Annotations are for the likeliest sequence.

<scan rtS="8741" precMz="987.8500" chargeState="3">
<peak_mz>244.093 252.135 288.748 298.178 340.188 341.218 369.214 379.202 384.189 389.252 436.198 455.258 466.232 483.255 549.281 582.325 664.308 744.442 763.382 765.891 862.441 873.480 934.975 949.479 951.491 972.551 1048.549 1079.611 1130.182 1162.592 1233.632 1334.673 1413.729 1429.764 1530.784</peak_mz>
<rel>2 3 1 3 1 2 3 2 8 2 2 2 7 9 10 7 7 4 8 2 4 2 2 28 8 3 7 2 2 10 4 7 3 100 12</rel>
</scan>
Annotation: 298.18 internal VPT, 340.19 b3, 369.21 internal VPTA, 384.19 internal PTAN, 436.20 y3, 466.23 y8-H2O++, 483.26 internal PTANV, 549.28 y4, 664.31 y5, 763.38 y6, 765.89 y14++, 862.44 y7, 949.48 y8, 1048.55 y9, 1162.59 y10, 1233.63 y11, 1334.67 y12, 1413.73 b13-H2O
Sequence: PELNGKLTGM(ox)AFRVPTANVSVVDLTC(cam)R
Conf.: 0.99
Next best: n/a
Calculated monoisotopic mass: 2960.5212 Da; Error: +2.4 ppm; Intensity explained: 44%; Bond coverage: 12 of 26; Source protein: Glyceraldehyde-3-phosphate dehydrogenase (GAPDH, P04406); Protein positions: 222-248; Organism: Homo sapiens; Order taken from the database: P1-L3, N4-R13, V14-P15, T25-R27

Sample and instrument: The sample derives from Homo sapiens. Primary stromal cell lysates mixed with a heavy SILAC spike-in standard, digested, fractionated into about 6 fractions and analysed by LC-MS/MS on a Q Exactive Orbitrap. Recorded for this sample: material: eutopic endometrial stromal cells; method: SILAC spike-in standard, Q Exactive LC-MS/MS. Ion dissociation was performed by HCD.